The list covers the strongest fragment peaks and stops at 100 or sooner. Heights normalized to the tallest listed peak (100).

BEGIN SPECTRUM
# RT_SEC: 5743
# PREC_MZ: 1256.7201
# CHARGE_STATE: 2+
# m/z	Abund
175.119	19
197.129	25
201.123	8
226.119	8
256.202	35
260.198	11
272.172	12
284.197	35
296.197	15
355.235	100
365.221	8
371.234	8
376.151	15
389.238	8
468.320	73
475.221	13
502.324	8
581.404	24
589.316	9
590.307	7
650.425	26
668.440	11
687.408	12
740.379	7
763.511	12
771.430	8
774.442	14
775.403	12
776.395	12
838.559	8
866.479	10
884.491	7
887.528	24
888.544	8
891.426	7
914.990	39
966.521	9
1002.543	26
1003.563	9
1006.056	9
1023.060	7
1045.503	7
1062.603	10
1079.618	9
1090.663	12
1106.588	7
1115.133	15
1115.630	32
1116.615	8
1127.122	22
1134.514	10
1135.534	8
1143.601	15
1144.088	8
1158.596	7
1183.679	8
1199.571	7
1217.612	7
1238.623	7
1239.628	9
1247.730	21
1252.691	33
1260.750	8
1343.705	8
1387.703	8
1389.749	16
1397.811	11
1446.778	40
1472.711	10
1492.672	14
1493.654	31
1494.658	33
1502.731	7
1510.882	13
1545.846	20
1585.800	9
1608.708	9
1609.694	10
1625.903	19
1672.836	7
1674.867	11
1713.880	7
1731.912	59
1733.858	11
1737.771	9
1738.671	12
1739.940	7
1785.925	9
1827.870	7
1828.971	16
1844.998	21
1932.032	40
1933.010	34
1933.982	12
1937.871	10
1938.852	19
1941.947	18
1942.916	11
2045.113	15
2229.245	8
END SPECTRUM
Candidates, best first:
#1 [+57.0215]-LLALLSLGEVGHHIDLSGQLELK: fair
Assigned peaks: int LS at 201.123; a2+ at 256.202; y2+ at 260.198; b2+ at 284.197; b3+ at 355.235; y3-H2O+ at 371.234; y3+ at 389.238; b4+ at 468.320; y4+ at 502.324; b5+ at 581.404; b6-H2O+ at 650.425; b6+ at 668.440; y6+ at 687.408; b7-H2O+ at 763.511; y7+ at 774.442; b8+ at 838.559; y8+ at 887.528; y18++ at 966.521; y9+ at 1002.543; b19++ at 1006.056; y19++ at 1023.060; b20++ at 1062.603; y20++ at 1079.618; y21-NH3++ at 1106.588; y21++ at 1115.133; y10+ at 1115.630; b21++ at 1127.122; b22++ at 1183.679; precursor-H2O++ at 1247.730; y11+ at 1252.691; b12+ at 1260.750; y12+ at 1389.749; b13+ at 1397.811; y13+ at 1446.778; b14+ at 1510.882; y14+ at 1545.846; b15+ at 1625.903; y15+ at 1674.867; y16-H2O+ at 1713.880; y16+ at 1731.912; y17+ at 1844.998; y18+ at 1932.032; y19+ at 2045.113; y21+ at 2229.245

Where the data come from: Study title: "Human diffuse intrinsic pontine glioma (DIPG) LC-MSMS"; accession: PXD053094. The biological material was derived from Homo sapiens. The sample: material: anti-Flag immunoprecipitate from whole-cell lysate; extract: Flag affinity pull-down, SDS-PAGE gel bands. Protein digestion was performed with trypsin. Fragmentation by HCD; spectra measured on Q Exactive HF.